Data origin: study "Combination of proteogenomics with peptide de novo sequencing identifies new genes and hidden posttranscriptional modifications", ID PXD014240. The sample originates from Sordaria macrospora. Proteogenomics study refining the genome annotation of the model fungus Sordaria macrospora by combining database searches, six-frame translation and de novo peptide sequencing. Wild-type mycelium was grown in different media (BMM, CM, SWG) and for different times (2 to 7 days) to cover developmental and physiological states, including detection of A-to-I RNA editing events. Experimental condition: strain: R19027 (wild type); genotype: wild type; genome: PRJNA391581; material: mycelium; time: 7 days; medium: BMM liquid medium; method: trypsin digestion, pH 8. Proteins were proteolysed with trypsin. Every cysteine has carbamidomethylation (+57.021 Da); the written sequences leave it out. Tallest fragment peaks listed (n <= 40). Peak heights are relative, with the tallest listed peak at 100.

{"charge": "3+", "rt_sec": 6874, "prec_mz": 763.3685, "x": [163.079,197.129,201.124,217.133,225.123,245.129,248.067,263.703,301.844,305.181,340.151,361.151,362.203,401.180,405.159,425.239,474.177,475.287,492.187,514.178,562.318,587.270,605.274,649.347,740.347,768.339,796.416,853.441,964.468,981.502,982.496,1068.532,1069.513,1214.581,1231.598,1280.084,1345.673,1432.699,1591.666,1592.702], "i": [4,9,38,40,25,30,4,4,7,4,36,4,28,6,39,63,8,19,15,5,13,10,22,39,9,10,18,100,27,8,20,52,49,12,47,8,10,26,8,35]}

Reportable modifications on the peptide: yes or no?
Yes, it carries cyclisation to pyroglutamate on the N-terminus.

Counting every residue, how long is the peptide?
A total of 21 residues.

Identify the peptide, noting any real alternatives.
- (pyro)-QLDIPFCSLYSQGFSSLGGTK 99%

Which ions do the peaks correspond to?
305.18: y3; 362.20: y4; 475.29: y5; 562.32: y6; 649.35: y7; 796.42: y8; 853.44: y9; 981.50: y10; 1068.53: y11; 1231.60: y12; 225.12: b2; 340.15: b3; 964.47: y10-NH3; 1214.58: y12-NH3; 197.13: a2; 201.12: int. SL; 217.13: int. PF-CO; 245.13: int. PF; 361.15: int. CSL; 405.16: int. PFC; 492.19: int. PFCS; 605.27: int. PFCSL; 768.34: int. PFCSLY